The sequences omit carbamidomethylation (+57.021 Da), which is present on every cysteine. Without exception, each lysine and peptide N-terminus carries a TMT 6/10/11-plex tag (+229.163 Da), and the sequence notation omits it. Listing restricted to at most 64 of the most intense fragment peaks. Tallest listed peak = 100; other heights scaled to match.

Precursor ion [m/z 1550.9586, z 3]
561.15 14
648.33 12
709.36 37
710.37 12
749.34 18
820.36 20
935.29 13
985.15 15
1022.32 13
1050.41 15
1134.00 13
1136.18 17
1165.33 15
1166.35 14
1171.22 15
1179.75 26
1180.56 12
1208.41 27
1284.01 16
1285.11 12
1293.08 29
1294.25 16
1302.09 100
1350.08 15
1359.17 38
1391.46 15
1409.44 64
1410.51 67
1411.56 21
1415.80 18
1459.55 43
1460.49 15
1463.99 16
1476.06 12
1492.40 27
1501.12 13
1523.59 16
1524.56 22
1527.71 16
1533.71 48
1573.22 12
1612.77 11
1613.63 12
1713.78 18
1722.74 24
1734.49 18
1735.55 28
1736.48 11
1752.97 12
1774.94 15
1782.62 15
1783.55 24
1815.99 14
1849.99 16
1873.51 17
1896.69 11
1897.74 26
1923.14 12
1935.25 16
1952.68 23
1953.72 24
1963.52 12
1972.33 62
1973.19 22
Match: TQSYPTDWSDDESNNPFS[Phospho]STDANGDSNPFDDDATSGTEVR
Certainty: 0.30
Other possibilities: TQSYPTDWSDDESNNPFSS[Phospho]TDANGDSNPFDDDATSGTEVR - 0.20; TQSYPTDWSDDES[Phospho]NNPFSSTDANGDSNPFDDDATSGTEVR - 0.20; TQSYPTDWS[Phospho]DDESNNPFSSTDANGDSNPFDDDATSGTEVR - 0.15
Localization is not certain.
Neutral mass: 4649.854 Da
Assignments for the first candidate:
mz,ion
561.15,y5
648.33,y6
709.36,b4
710.37,b4 M+1
749.34,y7
820.36,y8
935.29,y9
1022.32,b7
1050.41,y10
1136.18,y22 2+
1165.33,y11
1166.35,y11 M+1
1208.41,b8
1284.01,y24-H2O 2+
1293.08,y24 2+
1391.46,y13-H2O
1409.44,y13
1410.51,b10
1411.56,b10 M+1
1463.99,b24 2+
1523.59,y14
1782.62,y17
1896.69,y18
1923.14,y35 2+
1952.68,b15-NH3
1953.72,b15-NH3 M+1

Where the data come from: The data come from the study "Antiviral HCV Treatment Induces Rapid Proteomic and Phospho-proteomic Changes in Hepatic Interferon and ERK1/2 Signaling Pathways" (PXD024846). Species of origin: Homo sapiens. Experimental condition: material: liver biopsy; clinical group: chronic hepatitis C virus infection; treatment: before and after direct-acting antiviral therapy mixed in TMT plex. Recorded on Orbitrap Fusion. Fragment m/z values are accurate only to about 0.5.